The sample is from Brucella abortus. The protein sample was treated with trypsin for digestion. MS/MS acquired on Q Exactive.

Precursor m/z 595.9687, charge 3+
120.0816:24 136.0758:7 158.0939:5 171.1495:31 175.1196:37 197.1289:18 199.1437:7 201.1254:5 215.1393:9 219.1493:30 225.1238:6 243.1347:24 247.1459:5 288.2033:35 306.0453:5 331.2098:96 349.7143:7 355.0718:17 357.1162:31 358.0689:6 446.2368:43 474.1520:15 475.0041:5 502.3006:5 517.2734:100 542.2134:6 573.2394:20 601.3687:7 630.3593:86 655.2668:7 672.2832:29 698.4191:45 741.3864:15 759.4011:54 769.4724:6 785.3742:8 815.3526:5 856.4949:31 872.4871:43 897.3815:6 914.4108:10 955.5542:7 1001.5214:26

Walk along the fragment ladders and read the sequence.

Charge 3+ and m/z 595.9687 put the neutral mass of the precursor at 1784.884 Da.

In the y series, reading runs from the C-terminus and begins at water plus a proton (19.018):
y1 175.1196: +156.1018 = R
y? 331.2098: +156.0902 = a gap consistent with R, or G + V
y? 446.2368: +115.0270 = D
y? 517.2734: +71.0366 = A
y? 630.3593: +113.0859 = L/I
y? 759.4011: +129.0418 = E
y? 872.4871: +113.0860 = L/I
y? 1001.5214: +129.0343 = E
From the final y ion to the full peptide (MH+): 784.37 = an unassigned stretch

Here is the b series, read from the N-terminus and starting from a proton (1.007):
b2 199.1437: +198.1364 = a gap consistent with V + V
b? 672.2832: +473.1395 = an unassigned stretch
b? 785.3742: +113.0910 = L/I
b? 914.4108: +129.0366 = E

The steps fix <198.1364><473.1395>LELELAD<156.0902>R, where a mass stands for residues that they leave open. Any L could be I.

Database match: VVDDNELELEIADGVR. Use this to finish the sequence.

198.1364 Da is VV, whose residues add up to 198.137.
473.1395 Da is DDNE, whose residues add up to 473.139.
156.0902 Da is GV, whose residues add up to 156.090.
Its calculated mass is 1784.879 Da, and the precursor gives 1784.884.

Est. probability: 0.99
Interpreted peaks:
158.0939	y1-17
171.1495	a2
175.1196	y1
199.1437	b2
215.1393	int EL-28
225.1238	int EL-18
243.1347	int EL
331.2098	y3
446.2368	y4
517.2734	y5
630.3593	y6
672.2832	b6
741.3864	y7-18
759.4011	y7
785.3742	b7
872.4871	y8
897.3815	b8-17
914.4108	b8
1001.5214	y9